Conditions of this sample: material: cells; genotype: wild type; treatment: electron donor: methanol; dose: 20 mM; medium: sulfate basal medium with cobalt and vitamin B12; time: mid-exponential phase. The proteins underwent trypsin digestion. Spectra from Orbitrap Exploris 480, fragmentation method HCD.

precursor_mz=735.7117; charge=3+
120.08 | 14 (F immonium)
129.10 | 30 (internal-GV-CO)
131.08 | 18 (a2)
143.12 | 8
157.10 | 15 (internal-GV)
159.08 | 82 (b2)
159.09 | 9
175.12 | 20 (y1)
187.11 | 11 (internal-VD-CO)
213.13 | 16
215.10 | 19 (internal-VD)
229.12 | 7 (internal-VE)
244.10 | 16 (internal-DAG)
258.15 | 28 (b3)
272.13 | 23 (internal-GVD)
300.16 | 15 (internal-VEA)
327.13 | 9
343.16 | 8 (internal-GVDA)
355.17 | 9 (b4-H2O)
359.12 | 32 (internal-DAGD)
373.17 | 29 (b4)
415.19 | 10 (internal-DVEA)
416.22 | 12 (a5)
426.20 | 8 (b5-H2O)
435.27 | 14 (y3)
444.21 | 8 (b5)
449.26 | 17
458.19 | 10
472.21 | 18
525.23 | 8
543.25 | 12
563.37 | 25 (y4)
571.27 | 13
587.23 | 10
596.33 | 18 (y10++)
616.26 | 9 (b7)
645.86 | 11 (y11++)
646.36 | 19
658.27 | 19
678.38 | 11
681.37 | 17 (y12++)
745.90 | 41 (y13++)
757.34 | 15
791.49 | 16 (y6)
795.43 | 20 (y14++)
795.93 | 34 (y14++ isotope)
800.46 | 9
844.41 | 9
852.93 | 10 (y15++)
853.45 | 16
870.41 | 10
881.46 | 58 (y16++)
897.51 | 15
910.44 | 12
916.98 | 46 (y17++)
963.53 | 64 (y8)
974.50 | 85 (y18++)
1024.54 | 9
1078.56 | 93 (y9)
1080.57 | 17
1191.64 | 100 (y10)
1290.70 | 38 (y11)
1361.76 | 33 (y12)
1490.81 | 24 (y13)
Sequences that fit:
- TGVDAGDVEAVLDGDLDKFIR (high)
Chemical formula: C95H153N25O35
Calculated mass: 2204.0961 Da
Precursor mass error: +7.8 ppm
Share of listed intensity explained: 80%
Cleavages seen: 16 of 20
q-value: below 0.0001
Protein match: Peptide chain release factor 2 (prfB, A0A4P6HL41)
Residues: 335-355
Observed mass: 2204.113 Da